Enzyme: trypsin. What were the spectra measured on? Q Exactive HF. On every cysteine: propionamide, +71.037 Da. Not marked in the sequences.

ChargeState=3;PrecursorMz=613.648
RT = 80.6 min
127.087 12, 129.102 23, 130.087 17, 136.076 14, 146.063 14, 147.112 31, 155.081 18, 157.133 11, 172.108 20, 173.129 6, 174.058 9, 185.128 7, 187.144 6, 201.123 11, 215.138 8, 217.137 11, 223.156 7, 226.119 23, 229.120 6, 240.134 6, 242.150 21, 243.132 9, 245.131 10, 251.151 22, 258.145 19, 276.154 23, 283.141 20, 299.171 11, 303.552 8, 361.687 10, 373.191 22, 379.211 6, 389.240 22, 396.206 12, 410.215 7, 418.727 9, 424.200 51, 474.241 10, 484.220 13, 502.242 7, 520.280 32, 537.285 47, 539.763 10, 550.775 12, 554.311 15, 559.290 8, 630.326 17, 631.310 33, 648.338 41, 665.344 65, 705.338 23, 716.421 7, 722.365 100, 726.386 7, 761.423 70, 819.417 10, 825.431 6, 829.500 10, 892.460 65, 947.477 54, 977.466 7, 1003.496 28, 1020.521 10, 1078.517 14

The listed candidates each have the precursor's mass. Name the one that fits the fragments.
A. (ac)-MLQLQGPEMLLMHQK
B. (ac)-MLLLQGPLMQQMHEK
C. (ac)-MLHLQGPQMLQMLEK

Answer: C

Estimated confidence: 0.99
Ions assigned:
* 127.087 = int. GP-28
* 129.102 = y1-18
* 130.087 = y1-17
* 146.063 = a1
* 147.112 = y1
* 155.081 = int. GP
* 174.058 = b1
* 215.138 = int. LE-28
* 217.137 = int. ML-28
* 223.156 = int. LH-28
* 226.119 = int. PQ
* 242.150 = int. LQ
* 243.132 = int. LE
* 245.131 = int. ML
* 251.151 = int. LH
* 258.145 = y2-18
* 276.154 = y2
* 283.141 = int. QGP
* 299.171 = int. LQG
* 361.687 = b6^2
* 373.191 = int. QML
* 379.211 = int. HLQ
* 389.240 = y3
* 396.206 = a3
* 410.215 = b7^2
* 424.200 = b3
* 474.241 = b8^2
* 520.280 = y4
* 537.285 = b4
* 539.763 = b9^2
* 550.775 = y9-17^2
* 559.290 = y9^2
* 630.326 = y5-18
* 631.310 = y5-17
* 648.338 = y5
* 665.344 = b5
* 705.338 = b6-17
* 722.365 = b6
* 761.423 = y6
* 819.417 = b7
* 892.460 = y7
* 947.477 = b8
* 1003.496 = y8-17
* 1020.521 = y8
* 1078.517 = b9